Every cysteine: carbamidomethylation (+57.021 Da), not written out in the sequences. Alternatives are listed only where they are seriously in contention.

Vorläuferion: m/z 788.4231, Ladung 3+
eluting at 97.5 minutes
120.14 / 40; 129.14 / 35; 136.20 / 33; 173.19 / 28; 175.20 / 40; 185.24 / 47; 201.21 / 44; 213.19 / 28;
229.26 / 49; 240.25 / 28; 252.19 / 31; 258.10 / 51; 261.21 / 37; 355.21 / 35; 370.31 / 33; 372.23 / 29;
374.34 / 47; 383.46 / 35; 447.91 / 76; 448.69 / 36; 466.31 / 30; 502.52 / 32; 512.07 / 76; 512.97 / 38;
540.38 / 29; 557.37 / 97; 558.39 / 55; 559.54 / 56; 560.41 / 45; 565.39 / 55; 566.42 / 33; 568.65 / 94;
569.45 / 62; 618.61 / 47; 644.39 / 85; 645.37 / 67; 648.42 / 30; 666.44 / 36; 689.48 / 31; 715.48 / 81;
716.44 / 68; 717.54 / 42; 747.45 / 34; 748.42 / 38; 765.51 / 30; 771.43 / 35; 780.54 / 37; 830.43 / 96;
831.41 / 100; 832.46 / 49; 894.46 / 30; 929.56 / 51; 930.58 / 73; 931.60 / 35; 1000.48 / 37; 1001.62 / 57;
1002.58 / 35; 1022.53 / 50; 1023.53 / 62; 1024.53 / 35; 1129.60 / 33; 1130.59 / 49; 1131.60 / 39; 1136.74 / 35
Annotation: y1 = 175.20, y5 = 557.37, y6 = 644.39, y7 = 715.48, y8 = 830.43, y9 = 929.56, y10 = 1000.48, y11 = 1129.60, b2 = 252.19, b4 = 466.31, b6 = 666.44, b7 = 765.51, b7²⁺ = 383.46, b8 = 894.46, b8²⁺ = 447.91, b9 = 1022.53, y3-NH3 = 372.23, y5-NH3 = 540.38, b6-H2O = 648.42, b7-H2O = 747.45, b5 or y11²⁺ = 565.39
Peptide: NHTLVTVEQLVEAVDASPATIR
ID confidence: 99%
Competing matches: -
Modified residues: none
Monoisotopic mass: 2362.2492 Da
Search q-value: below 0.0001

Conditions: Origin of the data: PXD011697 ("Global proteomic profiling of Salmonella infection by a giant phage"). Conditions of this sample: organism: Salmonella enterica serovar Typhimurium; material: cells; medium: M9CA medium with glucose. Protein cleavage by trypsin. Analysis was carried out on Orbitrap Fusion Lumos. The fragment scans are low resolution (about ±0.5 m/z).